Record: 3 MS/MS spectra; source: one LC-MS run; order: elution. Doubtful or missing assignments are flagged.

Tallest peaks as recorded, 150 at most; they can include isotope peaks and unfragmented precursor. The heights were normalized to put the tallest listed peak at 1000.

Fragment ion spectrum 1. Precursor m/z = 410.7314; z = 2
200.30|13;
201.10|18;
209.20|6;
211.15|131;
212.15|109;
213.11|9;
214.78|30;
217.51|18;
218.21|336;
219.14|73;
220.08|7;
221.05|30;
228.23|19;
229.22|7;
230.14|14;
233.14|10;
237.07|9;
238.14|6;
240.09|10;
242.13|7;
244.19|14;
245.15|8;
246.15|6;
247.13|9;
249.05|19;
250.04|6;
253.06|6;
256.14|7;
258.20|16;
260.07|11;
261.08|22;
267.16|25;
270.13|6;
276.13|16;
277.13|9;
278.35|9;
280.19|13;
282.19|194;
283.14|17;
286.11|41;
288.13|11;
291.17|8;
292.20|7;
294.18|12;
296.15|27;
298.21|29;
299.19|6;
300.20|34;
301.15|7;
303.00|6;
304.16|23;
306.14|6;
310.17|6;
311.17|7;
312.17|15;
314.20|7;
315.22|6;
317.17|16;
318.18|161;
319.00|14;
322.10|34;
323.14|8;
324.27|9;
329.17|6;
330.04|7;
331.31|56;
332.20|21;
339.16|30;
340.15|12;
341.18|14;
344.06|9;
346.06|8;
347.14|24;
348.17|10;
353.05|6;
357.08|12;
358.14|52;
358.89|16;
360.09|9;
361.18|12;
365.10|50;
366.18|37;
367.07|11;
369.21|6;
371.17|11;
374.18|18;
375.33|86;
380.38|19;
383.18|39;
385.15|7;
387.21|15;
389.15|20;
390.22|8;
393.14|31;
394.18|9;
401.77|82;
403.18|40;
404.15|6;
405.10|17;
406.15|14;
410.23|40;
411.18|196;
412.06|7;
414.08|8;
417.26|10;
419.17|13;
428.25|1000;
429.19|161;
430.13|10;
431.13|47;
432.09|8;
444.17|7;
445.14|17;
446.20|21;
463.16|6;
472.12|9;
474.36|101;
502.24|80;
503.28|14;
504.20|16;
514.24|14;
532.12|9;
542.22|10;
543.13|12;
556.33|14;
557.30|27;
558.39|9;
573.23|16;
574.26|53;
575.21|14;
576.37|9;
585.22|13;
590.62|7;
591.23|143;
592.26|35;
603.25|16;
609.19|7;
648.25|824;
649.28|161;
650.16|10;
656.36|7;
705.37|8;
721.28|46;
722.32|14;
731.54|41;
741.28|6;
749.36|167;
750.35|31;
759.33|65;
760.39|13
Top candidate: ATGYPIAK (confidence 90%)
Calculated mass: 819.4491 Da
Bond coverage: 6 of 7
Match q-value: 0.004
Peak labels:
218.21 y2
331.31 y3
375.33 y7++ or b4-H2O
393.14 b4
394.18 b4 M+1
401.77 precursor-H2O++
428.25 y4
429.19 y4 M+1
574.26 y5-NH3
575.21 y5-NH3 M+1
591.23 y5
592.26 y5 M+1
648.25 y6
649.28 y6 M+1
749.36 y7
750.35 y7 M+1

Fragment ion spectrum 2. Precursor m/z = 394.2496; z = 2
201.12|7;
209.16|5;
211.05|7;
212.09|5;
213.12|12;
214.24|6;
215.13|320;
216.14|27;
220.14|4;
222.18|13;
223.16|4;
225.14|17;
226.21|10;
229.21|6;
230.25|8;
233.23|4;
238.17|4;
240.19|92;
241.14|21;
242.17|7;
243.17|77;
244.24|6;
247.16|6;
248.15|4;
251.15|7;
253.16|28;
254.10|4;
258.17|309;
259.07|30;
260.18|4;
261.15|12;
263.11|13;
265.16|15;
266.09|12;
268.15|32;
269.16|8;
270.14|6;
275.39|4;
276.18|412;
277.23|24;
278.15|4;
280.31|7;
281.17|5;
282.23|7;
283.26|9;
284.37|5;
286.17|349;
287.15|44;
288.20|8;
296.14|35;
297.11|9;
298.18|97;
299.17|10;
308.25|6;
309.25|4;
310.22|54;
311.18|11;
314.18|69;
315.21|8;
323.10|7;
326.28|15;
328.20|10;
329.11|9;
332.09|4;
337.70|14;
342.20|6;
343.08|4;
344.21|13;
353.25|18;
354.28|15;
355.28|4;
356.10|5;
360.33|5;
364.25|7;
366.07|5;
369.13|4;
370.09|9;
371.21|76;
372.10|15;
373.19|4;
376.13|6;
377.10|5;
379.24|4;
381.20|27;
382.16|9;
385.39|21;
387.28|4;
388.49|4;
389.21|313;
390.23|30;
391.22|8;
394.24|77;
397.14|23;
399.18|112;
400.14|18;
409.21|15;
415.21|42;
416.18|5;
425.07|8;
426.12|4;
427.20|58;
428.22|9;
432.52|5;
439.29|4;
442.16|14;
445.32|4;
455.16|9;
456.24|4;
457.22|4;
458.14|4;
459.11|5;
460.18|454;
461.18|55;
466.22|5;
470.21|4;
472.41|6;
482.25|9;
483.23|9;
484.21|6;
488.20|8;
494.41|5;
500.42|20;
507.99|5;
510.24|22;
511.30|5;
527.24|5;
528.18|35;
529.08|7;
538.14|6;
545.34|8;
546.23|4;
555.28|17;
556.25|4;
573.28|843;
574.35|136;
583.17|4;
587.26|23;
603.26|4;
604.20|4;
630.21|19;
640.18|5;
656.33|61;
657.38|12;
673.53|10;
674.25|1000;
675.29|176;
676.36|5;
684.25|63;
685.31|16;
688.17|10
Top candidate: ITLAIEK (confidence 90%)
Calculated mass: 786.4851 Da
Bond coverage: 5 of 6
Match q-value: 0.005
Species: Bacillus subtilis
Peak labels:
215.13 b2
276.18 y2
310.22 b3-H2O
381.20 b4-H2O
382.16 b4-H2O M+1
389.21 y3
390.23 y3 M+1
399.18 b4
400.14 b4 M+1
460.18 y4
461.18 y4 M+1
573.28 y5
574.35 y5 M+1
656.33 y6-H2O
657.38 y6-H2O M+1
674.25 y6
675.29 y6 M+1

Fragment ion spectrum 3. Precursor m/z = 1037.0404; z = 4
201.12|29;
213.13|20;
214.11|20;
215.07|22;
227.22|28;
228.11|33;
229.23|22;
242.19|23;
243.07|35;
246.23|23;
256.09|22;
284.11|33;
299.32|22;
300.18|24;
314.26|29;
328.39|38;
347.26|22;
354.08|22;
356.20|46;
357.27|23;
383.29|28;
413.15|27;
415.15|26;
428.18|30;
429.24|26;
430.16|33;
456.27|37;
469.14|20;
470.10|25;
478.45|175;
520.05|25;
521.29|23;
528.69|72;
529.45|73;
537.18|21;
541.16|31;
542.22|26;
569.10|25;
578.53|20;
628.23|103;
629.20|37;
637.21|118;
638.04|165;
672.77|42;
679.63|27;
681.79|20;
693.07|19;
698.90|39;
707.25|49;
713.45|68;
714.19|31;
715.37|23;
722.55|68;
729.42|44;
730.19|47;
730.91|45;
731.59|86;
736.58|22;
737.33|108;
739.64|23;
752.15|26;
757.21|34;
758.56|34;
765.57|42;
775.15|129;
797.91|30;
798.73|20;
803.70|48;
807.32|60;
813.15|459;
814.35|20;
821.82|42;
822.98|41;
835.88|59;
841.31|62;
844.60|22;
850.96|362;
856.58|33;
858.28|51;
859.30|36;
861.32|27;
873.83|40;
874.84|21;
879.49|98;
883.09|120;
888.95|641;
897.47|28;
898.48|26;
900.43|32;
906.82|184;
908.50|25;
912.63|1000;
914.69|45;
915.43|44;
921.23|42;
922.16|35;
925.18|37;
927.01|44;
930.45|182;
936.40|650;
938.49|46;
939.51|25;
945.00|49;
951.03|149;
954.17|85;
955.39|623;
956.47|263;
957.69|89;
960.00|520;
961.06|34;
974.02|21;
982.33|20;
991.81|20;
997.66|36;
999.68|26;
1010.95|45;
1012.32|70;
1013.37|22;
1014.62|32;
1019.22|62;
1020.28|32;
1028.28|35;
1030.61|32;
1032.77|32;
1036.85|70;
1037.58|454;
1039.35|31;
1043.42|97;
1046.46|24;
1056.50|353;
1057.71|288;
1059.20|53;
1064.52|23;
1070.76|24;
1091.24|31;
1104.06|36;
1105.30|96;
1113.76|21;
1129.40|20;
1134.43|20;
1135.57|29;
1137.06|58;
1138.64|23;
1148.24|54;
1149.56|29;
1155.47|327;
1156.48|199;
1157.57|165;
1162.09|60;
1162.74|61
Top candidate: unknown

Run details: Origin (species): Bacillus subtilis subsp. subtilis NCIB 3610 = ATCC 6051 = DSM 10. Sample details: strain: NCIB 3610; material: pellicle biofilm cells; time: 32 h. The peptides come from proteins digested with trypsin. Note that fragmentation was by HCD. The fragment scans are low resolution (about ±0.5 m/z).